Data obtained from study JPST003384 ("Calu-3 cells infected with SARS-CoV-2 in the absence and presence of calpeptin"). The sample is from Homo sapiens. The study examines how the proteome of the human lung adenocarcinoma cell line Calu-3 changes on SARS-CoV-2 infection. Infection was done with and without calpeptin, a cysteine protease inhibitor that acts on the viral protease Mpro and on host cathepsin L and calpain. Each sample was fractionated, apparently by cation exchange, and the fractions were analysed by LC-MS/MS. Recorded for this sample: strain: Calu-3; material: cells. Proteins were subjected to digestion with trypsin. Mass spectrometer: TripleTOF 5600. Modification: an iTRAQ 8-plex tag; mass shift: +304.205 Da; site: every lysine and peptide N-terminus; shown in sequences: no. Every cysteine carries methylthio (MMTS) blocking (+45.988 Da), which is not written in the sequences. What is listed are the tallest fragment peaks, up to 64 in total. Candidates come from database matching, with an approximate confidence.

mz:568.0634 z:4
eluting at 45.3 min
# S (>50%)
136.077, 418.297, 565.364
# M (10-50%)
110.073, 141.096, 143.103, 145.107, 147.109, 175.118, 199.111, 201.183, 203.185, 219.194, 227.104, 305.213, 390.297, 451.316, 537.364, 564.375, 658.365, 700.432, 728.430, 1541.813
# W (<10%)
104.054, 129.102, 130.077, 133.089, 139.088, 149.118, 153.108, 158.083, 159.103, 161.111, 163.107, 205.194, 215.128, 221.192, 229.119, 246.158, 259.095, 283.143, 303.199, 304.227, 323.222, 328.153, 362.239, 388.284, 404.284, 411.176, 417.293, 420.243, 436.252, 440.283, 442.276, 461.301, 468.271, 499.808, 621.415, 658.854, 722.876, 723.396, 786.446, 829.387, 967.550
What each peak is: 418.297 [b_1] | 136.077 [immonium Y] | 565.364 [b_2] | 451.316 [y_1] | 305.213 [whole tag] | 1541.813 [y_10] | 227.104 [int(PE)] | 390.297 [a_1] | 700.432 [a_3] | 728.430 [b_3] | 537.364 [a_2] | 658.365 [y_8++] | 499.808 [y_5++] | 229.119 [int(DI)] | 328.153 [int(PET)] | 722.876 [y_9++]
Sequence: IFYPETTDIYDRK
Confidence in the match: 99%
Competing matches: -
Modified residues: only the fixed ones; Theoretical neutral mass: 2268.2252 Da; Precursor mass error: -0.3 ppm; Matched intensity: 53%; Cleavages seen: 7 of 12; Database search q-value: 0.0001; From protein: Ras GTPase-activating-like protein IQGAP1 (IQGAP1, P46940); Position in protein: 131-143; Protein's organism: Homo sapiens; Neutral mass: 2268.224 Da; Residues whose order the peaks leave open: T6-D8, I9-R12